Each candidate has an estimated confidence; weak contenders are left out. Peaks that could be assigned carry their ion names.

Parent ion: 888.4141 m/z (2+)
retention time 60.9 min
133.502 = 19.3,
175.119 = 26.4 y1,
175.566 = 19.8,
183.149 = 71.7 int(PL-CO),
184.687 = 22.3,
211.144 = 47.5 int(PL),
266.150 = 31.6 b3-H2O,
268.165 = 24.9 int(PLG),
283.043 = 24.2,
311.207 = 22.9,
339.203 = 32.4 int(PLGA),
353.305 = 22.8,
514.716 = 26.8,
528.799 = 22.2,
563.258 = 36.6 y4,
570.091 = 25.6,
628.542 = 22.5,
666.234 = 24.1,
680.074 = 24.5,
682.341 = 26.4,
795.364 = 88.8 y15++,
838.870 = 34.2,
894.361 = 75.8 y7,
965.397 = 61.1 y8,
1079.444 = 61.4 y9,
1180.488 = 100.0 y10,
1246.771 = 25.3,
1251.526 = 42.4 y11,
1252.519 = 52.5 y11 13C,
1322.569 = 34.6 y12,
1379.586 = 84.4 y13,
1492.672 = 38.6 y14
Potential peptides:
* VSPLGAATNASEDQMER 99%
Mods: none
Chemical formula: C71H118N22O29S
Calculated monoisotopic mass: 1774.8156 Da
Precursor mass error: -1.1 ppm
Matched intensity: 72%
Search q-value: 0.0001
Protein: Aminopeptidase like 1 (NPEPL1, A0A671YI76)
Protein positions: 499-515
Species: Sparus aurata
Observed mass: 1774.814 Da

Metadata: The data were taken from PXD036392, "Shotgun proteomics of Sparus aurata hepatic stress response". organism=Sparus aurata. Sample details: material: liver; trial: overcrowding; time: 54 days. The sample was digested using trypsin. The measurements were made on Q Exactive.